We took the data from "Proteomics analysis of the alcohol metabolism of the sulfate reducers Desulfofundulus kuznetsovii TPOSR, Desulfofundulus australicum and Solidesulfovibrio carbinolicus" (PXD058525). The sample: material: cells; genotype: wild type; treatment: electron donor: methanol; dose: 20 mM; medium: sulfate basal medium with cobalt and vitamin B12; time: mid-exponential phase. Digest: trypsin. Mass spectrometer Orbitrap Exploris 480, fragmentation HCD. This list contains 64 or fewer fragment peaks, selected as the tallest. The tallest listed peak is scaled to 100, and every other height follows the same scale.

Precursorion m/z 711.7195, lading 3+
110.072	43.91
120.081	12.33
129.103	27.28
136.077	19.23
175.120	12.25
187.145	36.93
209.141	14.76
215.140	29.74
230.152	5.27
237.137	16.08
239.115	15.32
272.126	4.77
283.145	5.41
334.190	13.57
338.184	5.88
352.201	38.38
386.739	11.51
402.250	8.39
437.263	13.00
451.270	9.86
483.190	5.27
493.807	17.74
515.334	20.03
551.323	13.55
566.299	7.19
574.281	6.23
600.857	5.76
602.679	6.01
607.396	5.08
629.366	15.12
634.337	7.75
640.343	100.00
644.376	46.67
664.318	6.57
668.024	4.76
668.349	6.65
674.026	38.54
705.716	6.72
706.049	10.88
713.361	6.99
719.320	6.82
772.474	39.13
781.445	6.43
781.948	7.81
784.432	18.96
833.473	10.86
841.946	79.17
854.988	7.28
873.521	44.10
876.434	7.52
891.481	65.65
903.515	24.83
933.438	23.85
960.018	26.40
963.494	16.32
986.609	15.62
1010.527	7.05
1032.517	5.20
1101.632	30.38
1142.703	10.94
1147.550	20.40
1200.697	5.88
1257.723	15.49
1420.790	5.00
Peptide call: ITHVDFYGVDLTKEIQVR (99%)
Modifications: none | Chemical formula: C97H153N25O29 | Monoisotopic mass: 2132.1266 Da | Error: +4.7 ppm
Ions assigned: 640.34 [y16³⁺]; 841.95 [y14²⁺]; 891.48 [y15²⁺]; 644.38 [y5]; 873.52 [y7]; 110.07 [H immonium]; 772.47 [y6]; 674.03 [y17³⁺]; 352.20 [b3]; 187.15 [a2]; 1101.63 [y9]; 215.14 [b2]; 960.02 [y16²⁺]; 1147.55 [b10]; 515.33 [y4]; 136.08 [Y immonium]; 784.43 [y13²⁺]; 493.81 [y8²⁺]; 237.14 [int(HV)]; 986.61 [y8]; 1257.72 [y11]; 239.12 [int(TH)]; 629.37 [y11²⁺]; 209.14 [int(HV-CO)]; 334.19 [b3-H2O]; 551.32 [y9²⁺]; 437.26 [y7²⁺]; 120.08 [F immonium]; 175.12 [y1]; 386.74 [y6²⁺]; 706.05 [parent-NH3³⁺]; 451.27 [b4]; 402.25 [y3]; 876.43 [b7]; 566.30 [b5]; 1010.53 [y17²⁺]; 713.36 [b6]; 705.72 [parent-H2O³⁺]; 574.28 [b10²⁺]; 338.18 [int(THV)]; 1200.70 [y10]; 600.86 [y10²⁺]; 230.15 [int(TK)]; 483.19 [int(DFYG)]; 1032.52 [b9]; 1420.79 [y12]; 272.13 [int(GVD)]